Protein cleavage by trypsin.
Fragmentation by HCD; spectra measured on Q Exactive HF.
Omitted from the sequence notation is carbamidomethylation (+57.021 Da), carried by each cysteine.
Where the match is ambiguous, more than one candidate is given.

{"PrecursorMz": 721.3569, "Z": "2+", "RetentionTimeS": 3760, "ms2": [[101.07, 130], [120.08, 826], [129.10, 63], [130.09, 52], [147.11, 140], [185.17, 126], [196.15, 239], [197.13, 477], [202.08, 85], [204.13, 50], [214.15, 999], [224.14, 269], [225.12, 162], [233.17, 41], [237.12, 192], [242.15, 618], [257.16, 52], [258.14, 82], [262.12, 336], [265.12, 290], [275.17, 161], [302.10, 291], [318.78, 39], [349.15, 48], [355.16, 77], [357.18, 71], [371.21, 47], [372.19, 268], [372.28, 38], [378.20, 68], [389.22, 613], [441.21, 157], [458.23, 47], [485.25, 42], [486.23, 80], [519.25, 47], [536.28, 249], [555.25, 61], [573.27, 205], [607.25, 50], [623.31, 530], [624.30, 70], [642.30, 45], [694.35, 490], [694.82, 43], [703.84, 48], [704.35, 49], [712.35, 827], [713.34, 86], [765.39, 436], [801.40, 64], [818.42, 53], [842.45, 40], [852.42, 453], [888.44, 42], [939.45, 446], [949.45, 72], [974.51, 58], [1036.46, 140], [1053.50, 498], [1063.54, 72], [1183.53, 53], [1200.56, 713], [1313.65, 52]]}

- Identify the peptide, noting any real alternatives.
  {"QLFNSSAASFNQK": "high"}

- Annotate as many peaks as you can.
  * 101.07 = a1
* 120.08 = immonium F
* 129.10 = y1-H2O
* 130.09 = y1-NH3
* 147.11 = y1
* 202.08 = int. NS
* 214.15 = a2
* 224.14 = b2-H2O
* 225.12 = b2-NH3
* 242.15 = b2
* 257.16 = y2-H2O
* 258.14 = y2-NH3
* 262.12 = int. FN
* 275.17 = y2
* 349.15 = int. FNS
* 371.21 = b3-H2O
* 372.19 = b3-NH3
* 389.22 = b3
* 485.25 = b4-H2O
* 486.23 = b4-NH3
* 519.25 = y4-NH3
* 536.28 = y4
* 573.27 = b5-NH3
* 623.31 = y5
* 694.35 = y6
* 712.35 = prec-H2O++
* 765.39 = y7
* 801.40 = b8-H2O
* 852.42 = y8
* 939.45 = y9
* 1036.46 = b10-NH3
* 1053.50 = b10
* 1183.53 = y11-NH3
* 1200.56 = y11
* 1313.65 = y12